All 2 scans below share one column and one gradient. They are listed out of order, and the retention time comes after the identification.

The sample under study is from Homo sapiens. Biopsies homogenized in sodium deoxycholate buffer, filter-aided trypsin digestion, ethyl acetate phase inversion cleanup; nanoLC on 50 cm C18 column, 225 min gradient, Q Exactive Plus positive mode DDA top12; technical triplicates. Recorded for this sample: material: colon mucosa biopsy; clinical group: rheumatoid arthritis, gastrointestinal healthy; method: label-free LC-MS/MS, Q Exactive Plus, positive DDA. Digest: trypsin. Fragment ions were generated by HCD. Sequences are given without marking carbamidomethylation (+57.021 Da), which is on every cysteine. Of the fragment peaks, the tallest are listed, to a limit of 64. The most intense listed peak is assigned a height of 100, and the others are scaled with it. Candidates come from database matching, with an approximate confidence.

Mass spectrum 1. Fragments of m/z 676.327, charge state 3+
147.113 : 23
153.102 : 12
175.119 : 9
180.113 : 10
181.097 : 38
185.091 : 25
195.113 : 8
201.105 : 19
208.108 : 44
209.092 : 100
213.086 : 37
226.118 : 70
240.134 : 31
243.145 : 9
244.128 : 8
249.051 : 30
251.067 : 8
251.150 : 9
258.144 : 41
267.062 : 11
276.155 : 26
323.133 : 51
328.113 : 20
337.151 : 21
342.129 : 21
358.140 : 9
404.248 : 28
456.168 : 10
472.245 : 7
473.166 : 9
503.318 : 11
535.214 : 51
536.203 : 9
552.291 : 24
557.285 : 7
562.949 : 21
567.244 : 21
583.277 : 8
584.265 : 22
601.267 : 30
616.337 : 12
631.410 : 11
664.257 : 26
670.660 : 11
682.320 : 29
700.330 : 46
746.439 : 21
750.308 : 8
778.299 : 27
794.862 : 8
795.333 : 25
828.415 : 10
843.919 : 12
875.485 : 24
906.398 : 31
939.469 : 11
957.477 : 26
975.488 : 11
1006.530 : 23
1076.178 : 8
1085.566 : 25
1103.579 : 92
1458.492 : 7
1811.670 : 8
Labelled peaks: y1 147.11, y2 276.16, y3 404.25, y4 503.32, y5 631.41, y6 746.44, y7 875.49, y8 1006.53, y9 1103.58, y9++ 552.29, y10++ 616.34, y14++ 843.92, y14+++ 562.95, b2 226.12, y2-H2O 258.14, y9-H2O 1085.57, b2-H2O 208.11, b2-NH3 209.09, b3-H2O 323.13, b5-H2O 535.21, b5-NH3 536.20, b6-H2O 664.26, b7-H2O 778.30, b8-H2O 906.40, precursor-NH3+++ 670.66, internal PD-CO 185.09, internal PD 213.09, internal NK 243.15, internal DK 244.13, internal DPD 328.11, internal PDE 342.13, internal PME 358.14, internal PDEN 456.17, internal PMED 473.17, internal PDENK 584.27, internal PMEDK 601.27, internal PMEDKV 700.33
Match: QPDPDENKPMEDKVKEK (confidence 99%)
Retention time: 27.3 min

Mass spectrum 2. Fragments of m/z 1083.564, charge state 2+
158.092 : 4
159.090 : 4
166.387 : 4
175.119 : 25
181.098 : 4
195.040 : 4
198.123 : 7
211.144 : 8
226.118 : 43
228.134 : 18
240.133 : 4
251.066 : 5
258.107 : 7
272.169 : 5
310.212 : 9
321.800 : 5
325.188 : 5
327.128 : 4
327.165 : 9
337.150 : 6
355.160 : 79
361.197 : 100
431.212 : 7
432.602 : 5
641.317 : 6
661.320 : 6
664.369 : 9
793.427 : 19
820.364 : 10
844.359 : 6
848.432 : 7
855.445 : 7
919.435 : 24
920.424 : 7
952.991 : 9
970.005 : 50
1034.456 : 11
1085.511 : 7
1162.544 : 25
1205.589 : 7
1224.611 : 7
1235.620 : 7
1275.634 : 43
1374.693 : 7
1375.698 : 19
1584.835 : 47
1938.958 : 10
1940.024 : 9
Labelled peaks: y1 175.12, y2 361.20, y6 820.36, y7 919.44, y8 1034.46, y9 1162.54, y10 1275.63, y11 1374.69, y13 1584.84, y16 1938.96, y16++ 970.01, b2 228.13, b3 325.19, y1-NH3 158.09, y14-H2O++ 848.43, b6-H2O 661.32, internal QP-CO 198.12, internal PL 211.14, internal QP 226.12, internal QE 258.11, internal PLV 310.21, internal PQE-H2O 337.15, internal PQE 355.16, internal PQEPLV 664.37, imm W 159.09
Match: VQPQEPLVLKDVENTDWR (confidence 99%)
Retention time: 139.9 min